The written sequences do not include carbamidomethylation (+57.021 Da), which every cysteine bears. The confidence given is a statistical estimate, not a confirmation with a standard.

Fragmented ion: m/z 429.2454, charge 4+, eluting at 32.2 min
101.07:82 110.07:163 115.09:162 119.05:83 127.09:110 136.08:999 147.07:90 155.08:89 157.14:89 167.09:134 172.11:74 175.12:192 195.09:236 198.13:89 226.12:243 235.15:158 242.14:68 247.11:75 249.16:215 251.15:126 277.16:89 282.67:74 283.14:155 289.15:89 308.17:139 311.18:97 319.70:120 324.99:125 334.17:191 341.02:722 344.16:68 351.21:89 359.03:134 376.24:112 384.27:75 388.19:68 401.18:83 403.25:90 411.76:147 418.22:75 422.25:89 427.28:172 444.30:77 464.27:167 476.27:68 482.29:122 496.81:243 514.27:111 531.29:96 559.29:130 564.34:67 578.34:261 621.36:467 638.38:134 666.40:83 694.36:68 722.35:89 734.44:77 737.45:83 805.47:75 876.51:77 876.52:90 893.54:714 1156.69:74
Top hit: YLGPQYVAAIGHLRR
Confidence: high, 99%
Modified residues: none
Formula: C79H124N24O19
Calculated monoisotopic mass: 1712.9475 Da
Precursor mass error: +2.9 ppm
Backbone bonds with an ion: 9 of 14
Protein match: Lactotransferrin (LTF, G1TFW8)
Protein positions: 679-693
Taxon: Oryctolagus cuniculus
Neutral mass: 1712.952 Da
Annotated peaks: 110.07 is immonium H, 136.08 is immonium Y, 167.09 is internal-GH-CO, 175.12 is y1, 195.09 is internal-GH, 198.13 is internal-PQ-CO, 226.12 is internal-PQ, 249.16 is a2, 282.67 is y4-NH3++, 283.14 is internal-GPQ, 308.17 is internal-IGH, 311.18 is y5-NH3++, 319.70 is y5++, 334.17 is b3, 376.24 is y6++, 403.25 is y7-NH3++, 411.76 is y7++, 427.28 is y3-NH3, 444.30 is y3, 464.27 is internal-GHLR, 496.81 is y9++, 531.29 is a5, 559.29 is b5, 564.34 is y4-NH3, 578.34 is y10++, 621.36 is y5-NH3, 638.38 is y5, 694.36 is a6, 722.35 is b6, 734.44 is y6-NH3, 805.47 is y7-NH3, 876.52 is y8-NH3, 893.54 is y8

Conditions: The sample originates from Oryctolagus cuniculus cuniculus. Sample details: strain: paternal line R; material: spermatozoa. Proteins were proteolysed with trypsin. Instrument of acquisition: TripleTOF 5600.